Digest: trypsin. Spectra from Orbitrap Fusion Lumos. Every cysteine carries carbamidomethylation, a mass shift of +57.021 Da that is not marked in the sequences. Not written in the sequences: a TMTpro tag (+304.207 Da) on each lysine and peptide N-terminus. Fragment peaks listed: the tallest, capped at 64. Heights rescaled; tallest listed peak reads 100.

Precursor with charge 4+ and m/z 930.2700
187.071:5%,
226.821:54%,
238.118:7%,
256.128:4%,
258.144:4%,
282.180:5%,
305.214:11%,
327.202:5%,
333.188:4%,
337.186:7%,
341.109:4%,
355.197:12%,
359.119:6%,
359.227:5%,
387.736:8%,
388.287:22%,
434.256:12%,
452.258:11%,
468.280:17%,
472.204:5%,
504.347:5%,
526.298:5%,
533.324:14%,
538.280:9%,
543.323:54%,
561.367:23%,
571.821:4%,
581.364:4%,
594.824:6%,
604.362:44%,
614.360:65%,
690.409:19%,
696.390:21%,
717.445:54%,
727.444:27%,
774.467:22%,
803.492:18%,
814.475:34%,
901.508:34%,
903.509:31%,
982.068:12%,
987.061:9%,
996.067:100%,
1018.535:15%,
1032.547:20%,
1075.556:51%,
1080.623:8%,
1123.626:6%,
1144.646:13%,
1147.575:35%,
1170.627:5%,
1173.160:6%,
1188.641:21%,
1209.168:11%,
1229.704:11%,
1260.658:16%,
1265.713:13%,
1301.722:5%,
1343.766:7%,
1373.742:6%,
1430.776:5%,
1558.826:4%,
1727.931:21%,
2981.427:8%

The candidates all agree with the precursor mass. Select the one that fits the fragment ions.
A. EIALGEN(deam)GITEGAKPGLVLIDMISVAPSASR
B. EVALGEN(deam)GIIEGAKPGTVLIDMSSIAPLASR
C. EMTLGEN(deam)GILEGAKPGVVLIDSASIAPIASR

The answer is EVALGEN(deam)GIIEGAKPGTVLIDMSSIAPLASR, option B.

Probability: 99%
Fragment annotation: 333.188: y3, 543.323: y5, 614.360: y6, 727.444: y7, 814.475: y8, 901.508: y9, 1032.547: y10, 1147.575: y11, 1260.658: y12, 1373.742: y13, 1727.931: y17, 1080.623: y18²⁺, 1144.646: y20²⁺, 1209.168: y21²⁺, 1265.713: y22²⁺, 434.256: b1, 533.324: b2, 604.362: b3, 717.445: b4, 774.467: b5, 903.509: b6, 1018.535: b7, 1075.556: b8, 1188.641: b9, 1301.722: b10, 1430.776: b11, 1558.826: b13, 996.067: b14²⁺, 1123.626: b17²⁺, 1173.160: b18²⁺, 1229.704: b19²⁺, 1343.766: b21²⁺, 526.298: y5-NH3, 1170.627: b9-H2O, 987.061: b14-H2O²⁺, 187.071: GE internal, 238.118: PGT-H2O internal, 256.128: PGT internal, 258.144: GTV internal, 282.180: IAP internal, 355.197: PGTV internal, 359.119: GEN(deam)G internal, 468.280: PGTVL internal, 504.347: AK internal, 561.367: GAK internal, 581.364: PGTVLI internal, 690.409: EGAK internal, 305.214: tag ion